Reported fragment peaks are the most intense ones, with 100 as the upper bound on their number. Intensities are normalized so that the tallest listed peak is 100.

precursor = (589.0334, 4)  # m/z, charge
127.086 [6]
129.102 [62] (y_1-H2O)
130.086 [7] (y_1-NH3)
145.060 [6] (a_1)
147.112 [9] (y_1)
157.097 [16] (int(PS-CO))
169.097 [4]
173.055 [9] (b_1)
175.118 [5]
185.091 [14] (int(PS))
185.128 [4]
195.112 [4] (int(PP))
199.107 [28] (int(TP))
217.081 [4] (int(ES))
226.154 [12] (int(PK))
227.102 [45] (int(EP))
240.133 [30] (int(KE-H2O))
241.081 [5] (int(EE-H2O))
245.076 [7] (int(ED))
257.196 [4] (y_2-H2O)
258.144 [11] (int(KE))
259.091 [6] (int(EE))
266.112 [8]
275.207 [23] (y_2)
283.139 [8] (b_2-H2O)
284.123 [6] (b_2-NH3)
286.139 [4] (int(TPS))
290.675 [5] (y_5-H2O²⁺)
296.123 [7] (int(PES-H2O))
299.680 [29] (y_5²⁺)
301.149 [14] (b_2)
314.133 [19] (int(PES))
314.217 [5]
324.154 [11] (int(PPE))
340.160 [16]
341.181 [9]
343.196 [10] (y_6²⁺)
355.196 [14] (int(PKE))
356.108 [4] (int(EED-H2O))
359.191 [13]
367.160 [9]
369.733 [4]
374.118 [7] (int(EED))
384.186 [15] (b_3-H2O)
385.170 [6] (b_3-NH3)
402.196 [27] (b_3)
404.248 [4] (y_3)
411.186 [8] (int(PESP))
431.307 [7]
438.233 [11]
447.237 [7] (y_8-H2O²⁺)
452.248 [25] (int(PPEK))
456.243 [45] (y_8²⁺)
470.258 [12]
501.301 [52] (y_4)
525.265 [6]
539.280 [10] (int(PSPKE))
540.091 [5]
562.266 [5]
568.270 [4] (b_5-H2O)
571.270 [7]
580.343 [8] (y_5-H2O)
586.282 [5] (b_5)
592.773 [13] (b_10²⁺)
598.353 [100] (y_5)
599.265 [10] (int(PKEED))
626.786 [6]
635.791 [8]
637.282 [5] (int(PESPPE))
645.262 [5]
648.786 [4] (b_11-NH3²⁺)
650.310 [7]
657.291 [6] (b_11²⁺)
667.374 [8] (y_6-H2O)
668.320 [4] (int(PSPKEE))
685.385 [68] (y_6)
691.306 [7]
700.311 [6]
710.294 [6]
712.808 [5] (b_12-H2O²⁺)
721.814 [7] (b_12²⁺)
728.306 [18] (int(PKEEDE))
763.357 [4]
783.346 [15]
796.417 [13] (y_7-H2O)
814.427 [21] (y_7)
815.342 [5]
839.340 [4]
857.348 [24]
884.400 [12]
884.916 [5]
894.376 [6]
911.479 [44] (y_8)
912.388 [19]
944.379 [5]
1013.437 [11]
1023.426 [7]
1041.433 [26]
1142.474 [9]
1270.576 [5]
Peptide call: [Carbamyl]-EKTPSPKEEDEEPESPPEKK
Estimated confidence: near certain
Precursor error: +3.2 ppm
Matched intensity: 75%
Bond coverage: 14 of 19
Protein: Nuclear ubiquitous casein and cyclin-dependent kinase substrate 1 (NUCKS1, Q9H1E3)
Residues: 200-219
Measured neutral mass: 2352.104 Da
Order taken from the database: P4-S5, P6-D10

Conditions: Sampled organism(s): Homo sapiens. The sample: clinical group: histologically normal; time: fetal; material: testis; extract: basic reversed-phase peptide fractionation; method: basic reversed-phase fractionation, LTQ Orbitrap Elite; fraction: 17. Proteins were digested with trypsin. Fragmentation used: HCD.